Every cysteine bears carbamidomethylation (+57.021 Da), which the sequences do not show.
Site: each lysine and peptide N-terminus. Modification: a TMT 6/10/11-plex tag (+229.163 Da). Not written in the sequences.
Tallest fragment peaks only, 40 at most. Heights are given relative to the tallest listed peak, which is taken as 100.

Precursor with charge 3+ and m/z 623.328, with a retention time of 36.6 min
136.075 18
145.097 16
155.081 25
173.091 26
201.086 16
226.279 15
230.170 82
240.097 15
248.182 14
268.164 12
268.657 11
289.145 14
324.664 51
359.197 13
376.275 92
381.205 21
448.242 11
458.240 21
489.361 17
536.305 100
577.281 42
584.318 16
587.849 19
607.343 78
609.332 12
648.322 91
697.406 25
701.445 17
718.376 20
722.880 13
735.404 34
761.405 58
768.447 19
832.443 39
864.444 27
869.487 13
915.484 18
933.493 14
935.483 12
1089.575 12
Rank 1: AM[Oxidation]EALATAEQACK
How sure: confident
Modified residues: oxidation on M2; Formula: C72[13C]8H136N18[15N]2O26S2; Explained intensity: 74%; Species: Homo sapiens; Precursor neutral mass: 1866.962 Da
Peak labels: 145.097 (internal AT-CO) | 155.081 (internal AT-H2O) | 173.091 (internal AT) | 201.086 (internal EA) | 230.170 (tag ion) | 268.657 (y2^2+) | 376.275 (y1) | 448.242 (b2) | 536.305 (y2) | 577.281 (b3) | 607.343 (y3) | 648.322 (b4) | 697.406 (b5-CH4SO) | 718.376 (y4-NH3) | 735.404 (y4) | 761.405 (b5) | 768.447 (b6-CH4SO) | 832.443 (b6) | 864.444 (y5) | 869.487 (b7-CH4SO) | 915.484 (b7-H2O) | 933.493 (b7) | 935.483 (y6)

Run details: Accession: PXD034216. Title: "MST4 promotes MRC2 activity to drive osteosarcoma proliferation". The analysed material came from Homo sapiens. Experimental condition: strain: SaOS-2; material: osteosarcoma cells; tmt mix: MST4 overexpression and empty vector control, three replicates each. Protease for the digest: trypsin. Instrument: Orbitrap Fusion (fragmentation by HCD).